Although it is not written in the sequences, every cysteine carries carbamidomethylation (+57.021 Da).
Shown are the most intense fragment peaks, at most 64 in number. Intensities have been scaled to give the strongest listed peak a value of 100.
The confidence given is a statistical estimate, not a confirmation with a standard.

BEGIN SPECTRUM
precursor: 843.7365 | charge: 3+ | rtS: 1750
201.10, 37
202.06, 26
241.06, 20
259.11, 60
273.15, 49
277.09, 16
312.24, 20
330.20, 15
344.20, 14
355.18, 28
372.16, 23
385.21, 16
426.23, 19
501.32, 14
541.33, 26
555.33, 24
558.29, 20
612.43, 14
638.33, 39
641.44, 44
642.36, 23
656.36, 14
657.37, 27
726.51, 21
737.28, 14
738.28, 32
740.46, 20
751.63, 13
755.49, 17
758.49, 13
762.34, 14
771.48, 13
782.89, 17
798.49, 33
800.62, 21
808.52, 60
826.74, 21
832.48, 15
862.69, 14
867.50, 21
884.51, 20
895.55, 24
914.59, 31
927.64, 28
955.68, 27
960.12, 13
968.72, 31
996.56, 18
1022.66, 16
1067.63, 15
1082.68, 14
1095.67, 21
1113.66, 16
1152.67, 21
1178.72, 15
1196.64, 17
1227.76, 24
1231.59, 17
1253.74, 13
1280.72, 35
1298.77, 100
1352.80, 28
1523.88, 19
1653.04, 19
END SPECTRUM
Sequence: SNAVEGVTGVKANAPGAEAETVEAEE [firm]
Mods: none
Chemical formula: C104H169N29O44
Calculated monoisotopic mass: 2528.1878 Da
Precursor error: -0.1 ppm
Cleavages seen: 14 of 25
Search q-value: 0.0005
Residues the ladder does not order: S1-A3, G9-V10, K11-A12, P15-A17, E20-A24
Peaks accounted for:
- b14, 1298.77
- y16^2, 808.52
- y2-18, 259.11
- b3, 273.15
- b14-18, 1280.72
- b9-17, 798.49
- b21-18^2, 968.72
- b10, 914.59
- b4-17, 355.18
- b7, 657.37
- b6-17, 541.33
- b13, 1227.76
- b4, 372.16
- b12-18, 1095.67
- b6, 558.29
- b8-18, 740.46
- b17, 1523.88
- b18, 1653.04
- y12, 1231.59
- y2, 277.09
- b12, 1113.66
- y3-18, 330.20
- b23-18^2, 1082.68
- a4, 344.20
- b5, 501.32
- b19^2, 862.69
- b17^2, 762.34
- b8, 758.49

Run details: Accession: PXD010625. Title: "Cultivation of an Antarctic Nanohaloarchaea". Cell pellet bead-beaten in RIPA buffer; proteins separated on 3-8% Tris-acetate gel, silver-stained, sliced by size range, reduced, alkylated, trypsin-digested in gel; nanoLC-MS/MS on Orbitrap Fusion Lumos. Sample conditions: run type: fraction series; organism: Candidatus Nanohaloarchaeum antarcticus with Halorubrum lacusprofundi (enrichment co-culture); material: cells (whole cell protein extract); extract: SDS-PAGE gel slice, in-gel trypsin digest; fraction: gel slice 175-315 kDa. The sample was digested using trypsin. Spectra from Orbitrap Fusion Lumos. Fragment m/z values are accurate only to about 0.5.